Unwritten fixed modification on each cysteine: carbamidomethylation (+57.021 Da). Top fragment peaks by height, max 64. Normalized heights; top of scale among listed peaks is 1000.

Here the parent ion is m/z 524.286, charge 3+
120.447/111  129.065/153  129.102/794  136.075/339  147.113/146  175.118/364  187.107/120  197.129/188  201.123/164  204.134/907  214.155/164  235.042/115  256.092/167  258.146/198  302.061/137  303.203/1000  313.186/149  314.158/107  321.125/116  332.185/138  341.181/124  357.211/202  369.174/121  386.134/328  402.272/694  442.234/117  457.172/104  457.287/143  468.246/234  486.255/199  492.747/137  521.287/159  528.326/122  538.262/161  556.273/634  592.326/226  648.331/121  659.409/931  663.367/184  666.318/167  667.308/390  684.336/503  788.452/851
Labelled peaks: y1 = 147.113, y2 = 204.134, y3 = 303.203, y4 = 402.272, y7 = 659.409, y8 = 788.452, b3 = 313.186, b4 = 442.234, b5 = 556.273, b7 = 684.336, y1-H2O = 129.102, y2-NH3 = 187.107, b5-H2O = 538.262, b7-H2O = 666.318, b7-NH3 = 667.308, a2 = 214.155, internal AG = 129.065, internal SI = 201.123, internal GSI = 258.146, internal GSIV = 357.211
Potential peptides: {"QIAENAGVEGSIVVGK": "high, 99%"}
PTMs: none
Chemical formula: C67H115N19O24
Share of listed intensity explained: 68%
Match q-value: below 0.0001
From protein: Chaperonin GroEL (groEL, B8H163)
Location: 453-468
Taxon: Caulobacter vibrioides
Residues whose order the peaks leave open: Q1-A3, A6-G7, G10-I12

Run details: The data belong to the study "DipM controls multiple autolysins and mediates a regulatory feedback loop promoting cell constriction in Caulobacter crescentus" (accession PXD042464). Source species: Caulobacter vibrioides. Sample conditions: strain: NA1000 derivative; material: cells; extract: anti-FLAG co-immunoprecipitation after formaldehyde crosslinking. The proteins had been digested by trypsin. Instrument: Q Exactive Plus (fragmentation by HCD).